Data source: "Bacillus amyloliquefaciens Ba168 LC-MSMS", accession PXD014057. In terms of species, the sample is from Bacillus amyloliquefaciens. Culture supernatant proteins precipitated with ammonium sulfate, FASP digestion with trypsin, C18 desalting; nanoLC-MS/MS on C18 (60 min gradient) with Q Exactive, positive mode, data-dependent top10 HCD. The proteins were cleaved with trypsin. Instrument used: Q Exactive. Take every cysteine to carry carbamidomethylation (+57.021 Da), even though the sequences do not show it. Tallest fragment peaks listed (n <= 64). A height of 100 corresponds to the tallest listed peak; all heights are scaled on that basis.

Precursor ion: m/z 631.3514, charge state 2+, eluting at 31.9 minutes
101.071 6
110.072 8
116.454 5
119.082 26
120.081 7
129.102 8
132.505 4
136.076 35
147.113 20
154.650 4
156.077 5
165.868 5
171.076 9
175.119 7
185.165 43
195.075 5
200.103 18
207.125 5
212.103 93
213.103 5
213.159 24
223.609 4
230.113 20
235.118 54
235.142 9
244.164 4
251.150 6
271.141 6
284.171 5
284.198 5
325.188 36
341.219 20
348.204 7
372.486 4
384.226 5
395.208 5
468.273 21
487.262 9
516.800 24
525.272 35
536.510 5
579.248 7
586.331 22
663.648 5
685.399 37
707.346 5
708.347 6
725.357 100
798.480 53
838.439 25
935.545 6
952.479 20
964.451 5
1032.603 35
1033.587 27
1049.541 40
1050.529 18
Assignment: TQPHLVVGTPGR
Posterior probability: 99%
Molecular formula: C55H92N18O16; Matched intensity: 33%; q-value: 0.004; Protein match: DEAD-box ATP-dependent RNA helicase CshB (cshB, A0AAP7N5Q8); Protein's organism: Bacillus amyloliquefaciens
Peak annotations: 175.119 (y1) | 487.262 (y5) | 586.331 (y6) | 685.399 (y7) | 798.480 (y8) | 935.545 (y9) | 468.273 (y9++) | 1032.603 (y10) | 516.800 (y10++) | 230.113 (b2) | 212.103 (b2-H2O) | 348.204 (internal PHL) | 101.071 (Q immonium) | 110.072 (H immonium)